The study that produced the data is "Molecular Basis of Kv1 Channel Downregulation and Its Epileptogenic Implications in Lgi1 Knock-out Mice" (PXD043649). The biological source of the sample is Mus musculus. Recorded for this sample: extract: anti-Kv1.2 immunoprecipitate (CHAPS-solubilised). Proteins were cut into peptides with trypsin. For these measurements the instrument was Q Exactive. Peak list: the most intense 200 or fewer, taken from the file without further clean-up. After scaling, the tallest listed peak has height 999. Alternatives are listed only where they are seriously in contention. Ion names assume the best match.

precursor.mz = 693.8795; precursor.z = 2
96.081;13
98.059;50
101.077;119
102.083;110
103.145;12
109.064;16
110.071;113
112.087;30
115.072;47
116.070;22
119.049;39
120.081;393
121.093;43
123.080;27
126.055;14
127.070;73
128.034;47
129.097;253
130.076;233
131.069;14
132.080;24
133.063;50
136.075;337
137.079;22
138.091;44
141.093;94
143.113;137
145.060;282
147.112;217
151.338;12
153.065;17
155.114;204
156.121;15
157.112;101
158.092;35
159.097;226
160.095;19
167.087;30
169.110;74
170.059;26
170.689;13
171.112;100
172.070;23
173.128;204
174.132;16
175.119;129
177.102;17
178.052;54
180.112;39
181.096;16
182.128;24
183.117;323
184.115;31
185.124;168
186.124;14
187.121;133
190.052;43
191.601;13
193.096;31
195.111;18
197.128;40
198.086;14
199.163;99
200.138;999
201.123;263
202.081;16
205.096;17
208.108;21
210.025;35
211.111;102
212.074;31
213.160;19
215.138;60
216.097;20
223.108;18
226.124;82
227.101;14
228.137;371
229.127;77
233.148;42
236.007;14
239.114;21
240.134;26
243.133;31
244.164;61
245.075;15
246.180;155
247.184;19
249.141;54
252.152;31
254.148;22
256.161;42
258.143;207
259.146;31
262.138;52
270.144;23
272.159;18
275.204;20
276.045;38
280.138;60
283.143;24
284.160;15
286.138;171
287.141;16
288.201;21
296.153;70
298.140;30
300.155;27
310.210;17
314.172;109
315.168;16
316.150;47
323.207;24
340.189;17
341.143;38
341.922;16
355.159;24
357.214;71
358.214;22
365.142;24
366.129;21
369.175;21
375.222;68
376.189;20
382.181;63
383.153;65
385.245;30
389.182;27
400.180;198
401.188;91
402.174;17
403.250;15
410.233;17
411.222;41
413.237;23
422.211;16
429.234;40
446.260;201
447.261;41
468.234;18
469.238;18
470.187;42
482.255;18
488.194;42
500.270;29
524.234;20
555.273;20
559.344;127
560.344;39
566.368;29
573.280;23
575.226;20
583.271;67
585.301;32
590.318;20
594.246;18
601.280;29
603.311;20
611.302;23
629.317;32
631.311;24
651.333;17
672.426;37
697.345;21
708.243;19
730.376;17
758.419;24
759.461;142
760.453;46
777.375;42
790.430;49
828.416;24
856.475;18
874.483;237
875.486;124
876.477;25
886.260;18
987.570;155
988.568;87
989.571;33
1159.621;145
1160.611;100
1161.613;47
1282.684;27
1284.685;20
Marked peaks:
| m/z | ion |
|---|---|
| 147.112 | y1+ |
| 246.180 | y2+ |
| 375.222 | y3+ |
| 446.260 | y4+ |
| 559.344 | y5+ |
| 672.426 | y6+ |
| 759.461 | y7+ |
| 874.483 | y8+ |
| 987.570 | y9+ |
| 1159.621 | y10+ |
| 228.137 | b2+ |
| 400.180 | b3+ |
| 828.416 | b7+ |
| 357.214 | y3-H2O+ |
| 429.234 | y4-NH3+ |
| 856.475 | y8-H2O+ |
| 383.153 | b3-NH3+ |
| 200.138 | a2+ |
| 298.140 | internal-LDS-H2O |
| 300.155 | internal-AEV |
| 314.172 | internal-IAE |
| 316.150 | internal-LDS |
| 385.245 | internal-SIIA |
| 413.237 | internal-IAEV |
| 488.194 | internal-D[Carbamidomethyl]LDS |
| 247.184 | y2+ M+1 |
| 358.214 | y3-H2O+ M+1 |
| 447.261 | y4+ M+1 |
| 560.344 | y5+ M+1 |
| 875.486 | y8+ M+1 |
| 988.568 | y9+ M+1 |
| 989.571 | y9+ M+2 |
Possible sequences:
1. NLD[Carbamidomethyl]LDSIIAEVK (90%)
PTMs: carbamidomethylation on D3
Elemental formula: C60H103N15O22
Monoisotopic mass: 1385.7402 Da
Error: +3.1 ppm